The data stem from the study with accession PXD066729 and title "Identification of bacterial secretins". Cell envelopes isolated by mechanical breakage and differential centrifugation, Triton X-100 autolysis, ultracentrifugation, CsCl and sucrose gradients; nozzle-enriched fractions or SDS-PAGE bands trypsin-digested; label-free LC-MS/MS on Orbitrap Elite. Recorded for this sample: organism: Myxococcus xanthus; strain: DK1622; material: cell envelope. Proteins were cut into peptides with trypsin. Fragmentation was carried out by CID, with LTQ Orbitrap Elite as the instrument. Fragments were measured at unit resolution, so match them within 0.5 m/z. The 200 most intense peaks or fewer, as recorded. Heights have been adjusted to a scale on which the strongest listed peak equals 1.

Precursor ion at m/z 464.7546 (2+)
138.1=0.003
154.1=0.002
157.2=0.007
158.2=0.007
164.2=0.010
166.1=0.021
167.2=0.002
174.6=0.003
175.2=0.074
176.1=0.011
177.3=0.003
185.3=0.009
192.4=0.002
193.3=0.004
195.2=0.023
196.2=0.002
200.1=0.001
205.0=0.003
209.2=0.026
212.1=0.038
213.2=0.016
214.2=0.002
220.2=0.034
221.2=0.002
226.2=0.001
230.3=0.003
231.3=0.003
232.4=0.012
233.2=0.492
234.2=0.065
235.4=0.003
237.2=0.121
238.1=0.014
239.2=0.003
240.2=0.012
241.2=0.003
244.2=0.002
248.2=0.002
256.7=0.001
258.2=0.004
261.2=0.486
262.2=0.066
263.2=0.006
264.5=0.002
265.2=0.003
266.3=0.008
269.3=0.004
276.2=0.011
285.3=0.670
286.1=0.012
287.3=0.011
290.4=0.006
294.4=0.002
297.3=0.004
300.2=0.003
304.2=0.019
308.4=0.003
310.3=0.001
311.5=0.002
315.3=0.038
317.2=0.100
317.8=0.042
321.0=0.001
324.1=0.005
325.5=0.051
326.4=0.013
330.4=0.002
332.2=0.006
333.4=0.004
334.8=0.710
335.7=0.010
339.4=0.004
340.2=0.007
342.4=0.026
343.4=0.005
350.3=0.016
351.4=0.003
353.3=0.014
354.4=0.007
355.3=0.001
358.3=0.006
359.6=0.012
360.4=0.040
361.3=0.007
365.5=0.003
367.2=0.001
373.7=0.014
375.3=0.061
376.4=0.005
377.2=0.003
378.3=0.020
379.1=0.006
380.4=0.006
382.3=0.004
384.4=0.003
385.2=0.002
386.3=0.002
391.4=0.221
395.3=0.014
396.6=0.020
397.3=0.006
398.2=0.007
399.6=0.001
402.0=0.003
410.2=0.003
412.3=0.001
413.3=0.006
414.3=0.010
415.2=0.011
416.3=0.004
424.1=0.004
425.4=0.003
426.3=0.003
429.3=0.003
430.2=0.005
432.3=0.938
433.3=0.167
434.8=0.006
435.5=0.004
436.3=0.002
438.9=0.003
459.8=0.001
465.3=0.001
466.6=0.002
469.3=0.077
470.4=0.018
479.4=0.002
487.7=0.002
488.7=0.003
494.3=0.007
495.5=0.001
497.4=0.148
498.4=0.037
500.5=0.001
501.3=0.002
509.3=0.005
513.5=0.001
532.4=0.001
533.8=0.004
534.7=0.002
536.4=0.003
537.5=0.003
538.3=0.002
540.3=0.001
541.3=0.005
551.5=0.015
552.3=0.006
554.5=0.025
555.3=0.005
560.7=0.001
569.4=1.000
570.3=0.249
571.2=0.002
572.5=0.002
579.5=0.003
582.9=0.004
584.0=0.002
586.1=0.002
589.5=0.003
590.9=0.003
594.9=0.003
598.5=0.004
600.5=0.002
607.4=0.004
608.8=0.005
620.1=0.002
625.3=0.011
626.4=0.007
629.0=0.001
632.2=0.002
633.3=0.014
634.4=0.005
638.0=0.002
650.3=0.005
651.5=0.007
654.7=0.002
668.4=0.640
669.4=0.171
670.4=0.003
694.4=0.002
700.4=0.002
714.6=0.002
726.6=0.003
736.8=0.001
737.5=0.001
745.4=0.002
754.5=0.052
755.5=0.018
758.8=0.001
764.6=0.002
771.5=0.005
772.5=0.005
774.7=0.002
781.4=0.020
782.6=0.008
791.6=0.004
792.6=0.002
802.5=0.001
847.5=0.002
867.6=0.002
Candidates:
1. FLVHGAER (0.99)
Modified residues: none | Formula: C42H65N13O11 | Mass error: +2.1 ppm | Bonds covered: 6 of 7 | Protein: Lipoprotein (MXAN_6574, Q1CY27) | Neutral mass: 927.495 Da | Order not fixed by the main ion series: A6-E7
Assignments: 175.2 [y1], 233.2 [a2], 261.2 [b2], 285.3 [y5^2+], 334.8 [y6^2+], 342.4 [b3-H2O], 360.4 [b3], 361.3 [b3 iso1], 375.3 [y3], 376.4 [y3 iso1], 391.4 [y7^2+], 432.3 [y4], 433.3 [y4 iso1], 469.3 [a4], 497.4 [b4], 498.4 [b4 iso1], 554.5 [b5], 555.3 [b5 iso1], 569.4 [y5], 570.3 [y5 iso1], 668.4 [y6], 669.4 [y6 iso1], 754.5 [b7], 755.5 [b7 iso1]